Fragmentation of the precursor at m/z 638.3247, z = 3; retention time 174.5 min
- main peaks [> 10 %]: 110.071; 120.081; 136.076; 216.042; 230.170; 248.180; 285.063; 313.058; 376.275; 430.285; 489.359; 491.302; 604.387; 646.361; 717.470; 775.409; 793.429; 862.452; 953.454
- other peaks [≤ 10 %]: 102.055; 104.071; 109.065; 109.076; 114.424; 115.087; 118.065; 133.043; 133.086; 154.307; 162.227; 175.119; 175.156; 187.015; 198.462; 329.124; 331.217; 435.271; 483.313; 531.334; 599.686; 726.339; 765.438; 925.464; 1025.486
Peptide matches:
1. [+229.1629]-TVTDFC[+57.0215]Y[+79.9663]LLDK[+229.1629] | high, 99%
Modifications: a TMT 6/10/11-plex tag on the N-terminus, carbamidomethylation on C6, phosphorylation on Y7 and a TMT 6/10/11-plex tag on K11
Formula: C78[13C]8H136N15[15N]2O27PS
Monoisotopic mass: 1911.9459 Da
Precursor mass error: +3.3 ppm
Backbone bonds with an ion: 10 of 10
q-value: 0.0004
Species: Mus musculus
Fragment annotation: imm. Y(ph) at 216.042, b4 at 646.361, imm. F at 120.081, y2 at 491.302, y1 at 376.275, cleaved tag at 230.170, y3 at 604.387, b5 at 793.429, imm. Y at 136.076, y4 at 717.470, b6 at 953.454, b2 at 430.285, imm. C(cam) at 133.043, a6 at 925.464, b3 at 531.334, a5 at 765.438, b1 at 331.217

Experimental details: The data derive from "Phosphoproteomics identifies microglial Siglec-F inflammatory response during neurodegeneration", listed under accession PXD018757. Organism: Mus musculus. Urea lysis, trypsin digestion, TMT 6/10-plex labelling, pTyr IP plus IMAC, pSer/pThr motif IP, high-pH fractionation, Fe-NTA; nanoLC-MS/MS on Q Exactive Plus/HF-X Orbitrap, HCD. Experimental condition: method: TMT labelled, phosphopeptide enrichment, LC-MS/MS; extract: phosphotyrosine enrichment. Peptides were generated by digestion with trypsin. Precursors were fragmented using HCD.